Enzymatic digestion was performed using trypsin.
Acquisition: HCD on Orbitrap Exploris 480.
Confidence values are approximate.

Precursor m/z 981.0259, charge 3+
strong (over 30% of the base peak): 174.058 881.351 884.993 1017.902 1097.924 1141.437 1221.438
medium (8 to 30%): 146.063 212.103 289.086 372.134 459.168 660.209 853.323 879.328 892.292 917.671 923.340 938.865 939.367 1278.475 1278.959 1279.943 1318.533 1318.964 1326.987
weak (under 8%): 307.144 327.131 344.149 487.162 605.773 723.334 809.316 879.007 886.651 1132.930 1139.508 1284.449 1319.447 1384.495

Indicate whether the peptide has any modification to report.
Yes, list acetylation on the N-terminus, carbamidomethylation on C5, carbamidomethylation on C7, carbamidomethylation on C13, carbamidomethylation on C15, carbamidomethylation on C19, carbamidomethylation on C21 and carbamidomethylation on C24.

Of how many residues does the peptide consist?
Residues: 25.

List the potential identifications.
(+42.01)-MDPNC(+57.02)SC(+57.02)ASDGSC(+57.02)SC(+57.02)AGAC(+57.02)KC(+57.02)KQC(+57.02)K - very high

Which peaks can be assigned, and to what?
mz,ion
307.144,y2
723.334,y5
1139.508,y9
605.773,y10++
809.316,y13++
881.351,y15++
938.865,y16++
1017.902,y18++
1097.924,y19++
1141.437,y20++
1221.438,y21++
1278.475,y22++
1326.987,y23++
884.993,y23+++
1384.495,y24++
923.340,y24+++
174.058,b1
289.086,b2
660.209,b5
1132.930,y20-NH3++
146.063,a1
212.103,PN internal
327.131,DPN internal
372.134,PNC(+57.02) internal
459.168,PNC(+57.02)S internal
487.162,DPNC(+57.02) internal
939.367,y16++ iso1